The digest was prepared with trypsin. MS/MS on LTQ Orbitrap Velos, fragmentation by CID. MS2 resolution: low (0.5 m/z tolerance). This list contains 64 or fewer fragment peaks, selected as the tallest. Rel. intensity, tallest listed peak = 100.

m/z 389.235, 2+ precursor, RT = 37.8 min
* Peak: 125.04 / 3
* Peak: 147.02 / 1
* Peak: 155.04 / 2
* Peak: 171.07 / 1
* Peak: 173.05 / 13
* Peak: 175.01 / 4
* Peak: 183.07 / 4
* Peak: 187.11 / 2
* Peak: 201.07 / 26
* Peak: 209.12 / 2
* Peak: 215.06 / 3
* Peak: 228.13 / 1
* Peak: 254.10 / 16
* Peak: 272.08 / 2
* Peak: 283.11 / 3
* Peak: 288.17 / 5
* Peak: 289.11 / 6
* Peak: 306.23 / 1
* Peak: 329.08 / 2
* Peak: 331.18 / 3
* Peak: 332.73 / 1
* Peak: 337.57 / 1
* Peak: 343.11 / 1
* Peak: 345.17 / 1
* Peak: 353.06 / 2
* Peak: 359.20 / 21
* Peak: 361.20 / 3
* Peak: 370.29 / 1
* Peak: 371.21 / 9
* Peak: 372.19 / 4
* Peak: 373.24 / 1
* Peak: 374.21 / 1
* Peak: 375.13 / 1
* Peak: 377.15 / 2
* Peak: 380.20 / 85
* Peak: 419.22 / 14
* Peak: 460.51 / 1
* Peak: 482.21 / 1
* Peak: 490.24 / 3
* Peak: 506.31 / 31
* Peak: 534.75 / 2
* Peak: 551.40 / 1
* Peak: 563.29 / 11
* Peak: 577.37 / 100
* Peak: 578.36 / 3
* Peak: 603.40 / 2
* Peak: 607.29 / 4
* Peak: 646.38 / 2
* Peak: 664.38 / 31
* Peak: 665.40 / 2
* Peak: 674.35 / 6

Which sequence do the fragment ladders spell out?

A neutral mass of 776.455 Da follows from the precursor at m/z 389.235 with charge 2+.

y series (read from the C-terminus; start 19.018, water plus a proton):
y1 175.01: +155.99 = R
y2 288.17: +113.16 = L/I
y3 359.20: +71.03 = A
y4 506.31: +147.11 = F
y5 577.37: +71.06 = A
y6 664.38: +87.01 = S
Final y -> MH+: 113.08 = L/I

Here is the b series, read from the N-terminus and starting from a proton (1.007):
b2 201.07: +200.06 = a gap that could be A + E, or L/I + S, or T + V
b3 272.08: +71.01 = A
b4 419.22: +147.14 = F
b5 490.24: +71.02 = A
b6 603.40: +113.16 = L/I
Gap between the last b ion and the whole peptide (MH+, less water): 156.05 = R

This spectrum was matched to LSAFALR, which has a computed mass of 776.454 Da. Telling L from I takes more than these masses.

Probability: 0.99
Annotation: y(1) 175.01 | y(2) 288.17 | y(3) 359.20 | y(4) 506.31 | y(5) 577.37 | y(5)++ 289.11 | y(6) 664.38 | b(2) 201.07 | b(3) 272.08 | b(4) 419.22 | b(5) 490.24 | b(6) 603.40 | y(6)-H2O 646.38 | b(2)-H2O 183.07 | b(3)-H2O 254.10 | a(2) 173.05 | precursor-H2O++ 380.20 | y(5) M+1 578.36 | y(6) M+1 665.40